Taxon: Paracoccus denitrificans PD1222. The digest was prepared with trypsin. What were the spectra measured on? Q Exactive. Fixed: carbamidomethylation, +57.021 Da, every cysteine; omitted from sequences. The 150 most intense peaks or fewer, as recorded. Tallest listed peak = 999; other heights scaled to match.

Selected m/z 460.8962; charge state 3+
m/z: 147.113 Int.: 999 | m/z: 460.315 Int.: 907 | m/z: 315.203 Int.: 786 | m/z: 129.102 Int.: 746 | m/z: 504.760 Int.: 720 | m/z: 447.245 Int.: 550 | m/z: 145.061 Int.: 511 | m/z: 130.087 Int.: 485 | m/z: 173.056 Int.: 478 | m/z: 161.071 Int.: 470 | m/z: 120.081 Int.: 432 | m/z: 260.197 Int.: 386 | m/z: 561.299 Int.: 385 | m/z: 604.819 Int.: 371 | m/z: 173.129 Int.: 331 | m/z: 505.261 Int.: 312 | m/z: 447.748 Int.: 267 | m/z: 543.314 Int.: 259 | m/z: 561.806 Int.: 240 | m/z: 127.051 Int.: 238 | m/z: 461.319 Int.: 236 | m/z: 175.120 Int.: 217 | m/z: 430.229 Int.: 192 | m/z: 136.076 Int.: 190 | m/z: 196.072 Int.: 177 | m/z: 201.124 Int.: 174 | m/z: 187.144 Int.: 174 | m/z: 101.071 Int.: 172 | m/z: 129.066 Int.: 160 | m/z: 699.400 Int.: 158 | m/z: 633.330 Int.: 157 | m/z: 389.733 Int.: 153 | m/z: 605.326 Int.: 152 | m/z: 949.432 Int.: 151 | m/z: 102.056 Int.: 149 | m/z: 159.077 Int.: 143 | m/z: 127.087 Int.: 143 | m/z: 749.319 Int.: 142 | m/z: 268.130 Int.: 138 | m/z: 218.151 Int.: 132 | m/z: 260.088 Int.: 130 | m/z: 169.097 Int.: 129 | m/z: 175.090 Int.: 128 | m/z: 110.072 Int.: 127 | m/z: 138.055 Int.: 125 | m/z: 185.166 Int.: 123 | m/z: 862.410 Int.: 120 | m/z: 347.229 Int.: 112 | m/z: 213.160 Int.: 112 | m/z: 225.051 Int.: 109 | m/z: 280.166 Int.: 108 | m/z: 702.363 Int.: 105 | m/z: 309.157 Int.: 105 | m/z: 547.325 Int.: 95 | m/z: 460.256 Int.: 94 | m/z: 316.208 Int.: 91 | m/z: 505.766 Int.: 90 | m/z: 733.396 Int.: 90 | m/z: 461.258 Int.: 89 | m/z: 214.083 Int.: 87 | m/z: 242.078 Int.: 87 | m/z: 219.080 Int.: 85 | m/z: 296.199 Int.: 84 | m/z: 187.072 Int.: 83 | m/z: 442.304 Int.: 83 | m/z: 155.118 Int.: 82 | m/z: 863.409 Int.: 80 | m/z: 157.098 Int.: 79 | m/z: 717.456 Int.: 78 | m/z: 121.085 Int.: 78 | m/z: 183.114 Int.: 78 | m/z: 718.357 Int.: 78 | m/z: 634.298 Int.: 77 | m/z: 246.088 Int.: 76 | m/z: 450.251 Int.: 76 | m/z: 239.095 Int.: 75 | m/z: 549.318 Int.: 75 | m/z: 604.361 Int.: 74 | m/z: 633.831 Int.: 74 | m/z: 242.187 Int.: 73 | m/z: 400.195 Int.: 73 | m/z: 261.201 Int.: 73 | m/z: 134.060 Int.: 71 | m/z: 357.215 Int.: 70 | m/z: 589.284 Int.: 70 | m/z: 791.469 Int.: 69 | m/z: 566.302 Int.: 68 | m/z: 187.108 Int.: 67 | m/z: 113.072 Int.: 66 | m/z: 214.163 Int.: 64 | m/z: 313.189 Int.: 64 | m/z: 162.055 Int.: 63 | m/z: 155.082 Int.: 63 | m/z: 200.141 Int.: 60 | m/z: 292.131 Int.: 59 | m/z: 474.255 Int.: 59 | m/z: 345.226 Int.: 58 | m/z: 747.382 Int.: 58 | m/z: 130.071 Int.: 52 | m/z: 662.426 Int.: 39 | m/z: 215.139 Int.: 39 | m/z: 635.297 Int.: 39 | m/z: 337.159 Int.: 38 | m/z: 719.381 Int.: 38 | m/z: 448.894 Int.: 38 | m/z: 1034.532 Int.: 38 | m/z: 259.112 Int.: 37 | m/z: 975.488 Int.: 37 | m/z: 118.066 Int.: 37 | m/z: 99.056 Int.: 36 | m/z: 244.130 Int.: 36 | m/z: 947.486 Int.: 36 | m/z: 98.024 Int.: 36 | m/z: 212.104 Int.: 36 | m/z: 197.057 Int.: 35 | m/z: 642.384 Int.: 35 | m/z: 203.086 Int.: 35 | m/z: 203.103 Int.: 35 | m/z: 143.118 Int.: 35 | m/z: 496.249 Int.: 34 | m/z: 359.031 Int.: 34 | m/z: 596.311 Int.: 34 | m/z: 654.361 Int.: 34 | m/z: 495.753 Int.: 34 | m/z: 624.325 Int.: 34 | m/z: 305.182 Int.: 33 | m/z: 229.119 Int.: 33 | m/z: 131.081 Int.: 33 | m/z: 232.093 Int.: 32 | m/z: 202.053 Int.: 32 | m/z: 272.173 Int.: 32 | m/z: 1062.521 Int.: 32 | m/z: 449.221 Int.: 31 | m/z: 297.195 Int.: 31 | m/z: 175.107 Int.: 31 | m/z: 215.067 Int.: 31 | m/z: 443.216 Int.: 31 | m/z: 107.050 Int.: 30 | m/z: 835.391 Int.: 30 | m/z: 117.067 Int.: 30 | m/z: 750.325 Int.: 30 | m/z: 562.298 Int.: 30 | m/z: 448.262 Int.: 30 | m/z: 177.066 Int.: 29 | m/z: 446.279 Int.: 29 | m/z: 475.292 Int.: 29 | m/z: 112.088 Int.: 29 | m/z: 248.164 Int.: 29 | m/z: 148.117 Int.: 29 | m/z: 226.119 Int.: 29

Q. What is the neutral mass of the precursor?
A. Taking the proton mass 1.00728 off the m/z and then multiplying by 3 gives 1379.667 Da.

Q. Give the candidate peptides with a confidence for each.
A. DGSLDDRFTNIK
Probability correct: 99%

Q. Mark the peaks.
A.
y1 +K	147.113
y2 +I	260.197
y4 +TN	475.292
y6²⁺ +RF	389.733
y7²⁺ +D	447.245
y8²⁺ +D	504.760
y9²⁺ +L	561.299
y10²⁺ +S	604.819
y11²⁺ +G	633.330
b2 +DG	173.056
b3 +S	260.088
y1-H2O	129.102
y1-NH3	130.087
y2-H2O	242.187
y3-NH3	357.215
y8-H2O²⁺	495.753
y8-NH3²⁺	496.249
y11-H2O²⁺	624.325
b3-H2O	242.078
a2	145.061
a3	232.093
Imm-R-NH3	112.088
Imm-F	120.081
Imm-F isotope	121.085
y1 isotope	148.117
y2 isotope	261.201
y7²⁺ isotope	447.748
y8²⁺ isotope	505.261
y8²⁺ 2nd isotope	505.766
y9²⁺ isotope	561.806
y11²⁺ isotope	633.831

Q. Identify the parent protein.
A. ParB/Sulfiredoxin domain-containing protein (Pden_3840, A1B8R2), residues 148 to 159.

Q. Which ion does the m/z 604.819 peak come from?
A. mz=604.819; ion=y10²⁺; description=the last 10 residues (SLDDRFTNIK), charge 2+

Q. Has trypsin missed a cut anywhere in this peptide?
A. The peptide has 1, after R7.